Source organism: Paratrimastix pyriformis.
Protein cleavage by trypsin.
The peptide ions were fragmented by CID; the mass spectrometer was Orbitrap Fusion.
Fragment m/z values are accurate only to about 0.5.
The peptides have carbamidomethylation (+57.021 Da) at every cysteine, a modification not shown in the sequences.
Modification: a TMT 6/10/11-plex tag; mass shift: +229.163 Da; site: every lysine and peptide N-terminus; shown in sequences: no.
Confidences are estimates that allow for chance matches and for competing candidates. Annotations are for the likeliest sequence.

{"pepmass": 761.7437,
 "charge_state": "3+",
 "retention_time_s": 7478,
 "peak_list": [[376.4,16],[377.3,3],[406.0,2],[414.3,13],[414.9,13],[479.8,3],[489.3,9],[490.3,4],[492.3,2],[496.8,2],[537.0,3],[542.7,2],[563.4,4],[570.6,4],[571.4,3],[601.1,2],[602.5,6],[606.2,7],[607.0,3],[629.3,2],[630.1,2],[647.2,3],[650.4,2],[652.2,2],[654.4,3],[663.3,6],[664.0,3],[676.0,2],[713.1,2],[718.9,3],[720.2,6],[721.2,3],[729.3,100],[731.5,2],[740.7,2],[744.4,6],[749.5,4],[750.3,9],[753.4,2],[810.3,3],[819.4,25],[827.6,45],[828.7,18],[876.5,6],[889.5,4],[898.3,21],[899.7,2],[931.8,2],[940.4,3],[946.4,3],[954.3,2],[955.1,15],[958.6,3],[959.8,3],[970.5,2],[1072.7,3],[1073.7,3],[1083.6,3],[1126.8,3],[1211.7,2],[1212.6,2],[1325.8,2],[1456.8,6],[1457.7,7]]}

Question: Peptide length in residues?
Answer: Peptide length = 16 residues.

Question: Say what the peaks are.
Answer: 376.4 y1 | 377.3 y1 iso1 | 414.3 y5 2+ | 489.3 y2 | 492.3 b2 | 537.0 y7 2+ | 563.4 b3 | 601.1 y9 2+ | 602.5 y3 | 650.4 b4 | 729.3 b11 2+ | 810.3 b5 | 827.6 y5 | 828.7 y5 iso1 | 898.3 b14 2+ | 958.6 y6 | 970.5 b6 | 1072.7 y7 | 1083.6 b7 | 1211.7 b9 | 1212.6 b9 iso1 | 1325.8 b10

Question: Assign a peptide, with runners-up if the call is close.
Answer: YVASCCLGANMPQLLK (very high, 99%)

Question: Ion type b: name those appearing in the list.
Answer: b2, b3, b4, b5, b6, b7, b9, b10, b11 and b14.

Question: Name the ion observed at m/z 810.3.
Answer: m/z 810.3 is labelled b5, which refers to the first 5 residues (YVASC), charge 1+.

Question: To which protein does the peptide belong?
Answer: Pyruvate:ferredoxin oxidoreductase (PAPYR_12211, A0ABQ8U3W5), residues 1764 to 1779; number of other genes with the same peptide: 1.